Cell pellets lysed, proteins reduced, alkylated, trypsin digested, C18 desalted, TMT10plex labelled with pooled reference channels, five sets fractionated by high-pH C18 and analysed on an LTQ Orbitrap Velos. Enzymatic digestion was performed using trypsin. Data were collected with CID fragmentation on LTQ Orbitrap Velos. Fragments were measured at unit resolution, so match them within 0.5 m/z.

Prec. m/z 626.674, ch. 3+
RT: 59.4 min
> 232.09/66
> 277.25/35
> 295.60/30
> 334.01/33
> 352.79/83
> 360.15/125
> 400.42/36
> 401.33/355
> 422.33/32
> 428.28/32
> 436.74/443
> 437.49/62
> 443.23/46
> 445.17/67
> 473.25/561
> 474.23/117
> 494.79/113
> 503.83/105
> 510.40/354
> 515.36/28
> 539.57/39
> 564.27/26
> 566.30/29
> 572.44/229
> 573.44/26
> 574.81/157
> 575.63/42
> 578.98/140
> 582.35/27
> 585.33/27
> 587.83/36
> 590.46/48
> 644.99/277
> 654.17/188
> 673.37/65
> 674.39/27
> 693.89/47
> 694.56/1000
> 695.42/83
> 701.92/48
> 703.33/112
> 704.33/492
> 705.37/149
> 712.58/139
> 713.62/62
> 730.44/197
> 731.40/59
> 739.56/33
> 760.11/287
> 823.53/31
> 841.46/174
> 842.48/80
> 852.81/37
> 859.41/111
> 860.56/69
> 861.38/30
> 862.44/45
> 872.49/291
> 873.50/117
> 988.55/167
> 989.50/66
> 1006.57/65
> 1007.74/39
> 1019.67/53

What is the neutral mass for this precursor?
The m/z less the proton mass (1.00728), all multiplied by 3, is 1877.000 Da.

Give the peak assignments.
m/z 232.09: y2
m/z 360.15: y3
m/z 473.25: y4
m/z 572.44: y5
m/z 673.37: y6
m/z 730.44: y7
m/z 859.41: y8
m/z 1006.57: y9
m/z 503.83: y9++
m/z 587.83: y11++
m/z 443.23: b2
m/z 590.46: b3
m/z 704.33: b4
m/z 352.79: b4++
m/z 401.33: b5++
m/z 872.49: b6
m/z 436.74: b6++
m/z 1019.67: b7
m/z 510.40: b7++
m/z 574.81: b8++
m/z 654.17: b10++
m/z 703.33: b11++
m/z 760.11: b12++
m/z 841.46: y8-H2O
m/z 494.79: y9-H2O++
m/z 578.98: y11-H2O++
m/z 694.56: b11-H2O++
m/z 644.99: y12++ or b10-H2O++
m/z 474.23: y4 iso1
m/z 573.44: y5 iso1
m/z 674.39: y6 iso1
m/z 705.37: b4 iso1
m/z 731.40: y7 iso1
m/z 842.48: y8-H2O iso1
m/z 860.56: y8 iso1
m/z 873.50: b6 iso1
m/z 1007.74: y9 iso1

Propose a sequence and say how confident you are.
(tmt)-NVFNPAFEGTVIQGR (firm, 99%)